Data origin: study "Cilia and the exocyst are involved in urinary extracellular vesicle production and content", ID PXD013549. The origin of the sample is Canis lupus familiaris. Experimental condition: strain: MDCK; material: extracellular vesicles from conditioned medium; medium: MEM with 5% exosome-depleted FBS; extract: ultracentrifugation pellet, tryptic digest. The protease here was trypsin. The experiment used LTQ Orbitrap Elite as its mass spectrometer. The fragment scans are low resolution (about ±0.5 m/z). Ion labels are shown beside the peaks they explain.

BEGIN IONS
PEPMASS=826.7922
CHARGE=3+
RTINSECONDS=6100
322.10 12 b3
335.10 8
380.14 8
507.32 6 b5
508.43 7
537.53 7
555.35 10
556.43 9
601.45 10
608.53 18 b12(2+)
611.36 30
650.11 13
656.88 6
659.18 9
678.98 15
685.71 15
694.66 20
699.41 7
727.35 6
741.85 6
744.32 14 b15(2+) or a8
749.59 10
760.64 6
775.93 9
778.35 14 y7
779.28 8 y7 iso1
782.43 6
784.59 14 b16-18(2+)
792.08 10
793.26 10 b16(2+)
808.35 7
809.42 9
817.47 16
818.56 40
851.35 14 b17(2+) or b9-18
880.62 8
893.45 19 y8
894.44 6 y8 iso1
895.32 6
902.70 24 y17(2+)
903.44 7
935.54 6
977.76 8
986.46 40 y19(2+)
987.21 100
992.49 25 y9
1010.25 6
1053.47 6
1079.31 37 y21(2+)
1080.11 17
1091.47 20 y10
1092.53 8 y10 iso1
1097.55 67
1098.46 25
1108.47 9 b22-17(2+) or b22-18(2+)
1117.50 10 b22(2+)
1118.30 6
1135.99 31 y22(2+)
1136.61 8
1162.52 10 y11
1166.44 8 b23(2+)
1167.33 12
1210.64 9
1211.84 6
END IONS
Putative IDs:
1. AHIGKPAPPFQATAVVDGAFKEVK: 0.99
Modified residues: none
Formula: C115H180N30O31
Monoisotopic mass: 2477.3431 Da
Error: +4.7 ppm
Share of listed intensity explained: 38%
Backbone bonds with an ion: 12 of 23
Observed mass: 2477.355 Da
Residues whose order the peaks leave open: A1-H2, G4-K5, P6-A7, P8-A12, G18-E22